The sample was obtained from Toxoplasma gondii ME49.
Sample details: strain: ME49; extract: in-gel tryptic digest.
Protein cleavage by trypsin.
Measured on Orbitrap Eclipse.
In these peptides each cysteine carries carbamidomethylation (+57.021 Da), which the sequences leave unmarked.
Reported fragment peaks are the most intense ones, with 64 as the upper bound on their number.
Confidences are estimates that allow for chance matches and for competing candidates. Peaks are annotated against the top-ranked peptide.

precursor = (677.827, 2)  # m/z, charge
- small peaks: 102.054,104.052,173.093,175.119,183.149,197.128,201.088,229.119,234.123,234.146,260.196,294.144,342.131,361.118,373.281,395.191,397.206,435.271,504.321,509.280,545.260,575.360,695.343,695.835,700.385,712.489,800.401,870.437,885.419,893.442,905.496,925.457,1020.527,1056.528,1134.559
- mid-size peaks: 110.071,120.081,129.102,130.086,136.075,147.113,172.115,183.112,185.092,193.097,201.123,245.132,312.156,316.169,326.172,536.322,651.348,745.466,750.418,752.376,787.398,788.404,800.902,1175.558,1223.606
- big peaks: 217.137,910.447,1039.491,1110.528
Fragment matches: 102.054 immonium E, 104.052 immonium M, 120.081 immonium F, 173.093 AE-CO internal, 175.119 y1+, 201.088 AE internal, 217.137 a2+, 245.132 b2+, 316.169 b3+, 361.118 AEC internal, 435.271 y3+, 536.322 y4+, 651.348 y5+, 750.418 y6+, 910.447 y7+, 1039.491 y8+, 1110.528 y9+, 1223.606 y10+
Suggested sequence: MLAECVDTFIR
Assignment confidence: 99%
Other candidates: none in contention
Calculated mass: 1353.6421 Da
Matched intensity: 48%
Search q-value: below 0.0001
Taxon: Toxoplasma gondii
Neutral mass: 1353.639 Da
Residues whose order the peaks leave open: F9-I10
Likely interfering peptide: GYNDCGIAMLIK (2+), giving 147.113 y1+, 260.196 y2+, 373.281 y3+, 504.321 y4+, 575.360 y5+, 745.466 y7+, 905.496 y8+, 1020.527 y9+, 1134.559 y10+